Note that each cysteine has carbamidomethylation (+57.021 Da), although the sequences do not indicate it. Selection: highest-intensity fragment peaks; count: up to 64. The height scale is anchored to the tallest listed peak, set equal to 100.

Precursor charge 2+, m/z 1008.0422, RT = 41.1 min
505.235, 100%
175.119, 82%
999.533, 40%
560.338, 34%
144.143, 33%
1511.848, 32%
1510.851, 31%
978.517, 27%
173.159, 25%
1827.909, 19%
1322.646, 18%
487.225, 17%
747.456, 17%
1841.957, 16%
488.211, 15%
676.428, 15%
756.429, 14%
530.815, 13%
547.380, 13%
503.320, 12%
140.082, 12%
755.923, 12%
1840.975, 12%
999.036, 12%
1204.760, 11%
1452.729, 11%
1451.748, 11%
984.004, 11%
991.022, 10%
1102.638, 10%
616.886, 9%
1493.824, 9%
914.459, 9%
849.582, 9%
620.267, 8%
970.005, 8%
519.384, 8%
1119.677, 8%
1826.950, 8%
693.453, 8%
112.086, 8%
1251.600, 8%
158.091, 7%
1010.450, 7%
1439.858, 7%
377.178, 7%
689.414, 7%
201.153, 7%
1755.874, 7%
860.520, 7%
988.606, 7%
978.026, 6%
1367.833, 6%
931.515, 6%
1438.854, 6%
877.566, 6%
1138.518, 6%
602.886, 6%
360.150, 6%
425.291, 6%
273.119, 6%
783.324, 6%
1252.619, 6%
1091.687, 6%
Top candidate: (+32.06)-RASGK(+32.06)EALQNIYDQSDR (90%)
Modifications: a deuterated dimethyl label on the N-terminus and a deuterated dimethyl label on K5; Chemical formula: C84H131[2H]8N27O30; Error: +0.8 ppm; Share of listed intensity explained: 69%; Protein match: Dihydropyrimidinase-related protein 2 (Dpysl2, A0AAQ4VMY7); Measured neutral mass: 2014.070 Da
Assignments:
505.235, 100% (y4)
175.119, 82% (y1)
999.533, 40% (prec-NH3 2+)
560.338, 34% (b10 2+)
144.143, 33% (?)
1511.848, 32% (b13 iso1)
1510.851, 31% (b13)
978.517, 27% (?)
173.159, 25% (?)
1827.909, 19% (?)
1322.646, 18% (y11)
487.225, 17% (y4-H2O)
747.456, 17% (b7-NH3)
1841.957, 16% (?)
488.211, 15% (y4-NH3)
676.428, 15% (b6-NH3)
756.429, 14% (b13 2+ iso1)
530.815, 13% (?)
547.380, 13% (b5-NH3)
503.320, 12% (b9 2+)
140.082, 12% (?)
755.923, 12% (b13 2+)
1840.975, 12% (b16)
999.036, 12% (prec-H2O 2+)
1204.760, 11% (?)
1452.729, 11% (?)
1451.748, 11% (?)
984.004, 11% (?)
991.022, 10% (?)
1102.638, 10% (b10-NH3)
616.886, 9% (b11 2+)
1493.824, 9% (b13-NH3)
914.459, 9% (?)
849.582, 9% (a8)
620.267, 8% (y5)
970.005, 8% (?)
519.384, 8% (?)
1119.677, 8% (b10)
1826.950, 8% (y16)
693.453, 8% (b6)
112.086, 8% (imm R-NH3)
1251.600, 8% (y10)
158.091, 7% (y1-NH3)
1010.450, 7% (y8)
1439.858, 7% (?)
377.178, 7% (y3)
689.414, 7% (b12-H2O 2+)
201.153, 7% (?)
1755.874, 7% (y15)
860.520, 7% (?)
988.606, 7% (b9-NH3)
978.026, 6% (?)
1367.833, 6% (?)
931.515, 6% (?)
1438.854, 6% (?)
877.566, 6% (b8)
1138.518, 6% (y9)
602.886, 6% (?)
360.150, 6% (y3-NH3)
425.291, 6% (?)
273.119, 6% (y2-NH3)
783.324, 6% (y6)
1252.619, 6% (?)
1091.687, 6% (a10)

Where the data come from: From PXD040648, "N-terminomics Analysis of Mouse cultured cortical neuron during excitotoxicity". This one is from Mus musculus. RIPA lysates, acetone precipitation, reduction/alkylation, light/heavy formaldehyde dimethylation, 1:1 mixing, trypsin digestion, polyglycerol-aldehyde negative selection of N-terminal peptides (TAILS), SDB-RPS desalting, fractionation, LC-MS/MS on LTQ-Orbitrap. Recorded for this sample: strain: C57BL/6; material: primary cortical neurons (embryonic, 7 days in vitro); medium: neurobasal medium with B27; extract: N-terminal peptide enrichment (TAILS); fraction: fraction 2. Protein cleavage by trypsin. Mass spectrometer: LTQ Orbitrap. Fragmentation method: HCD.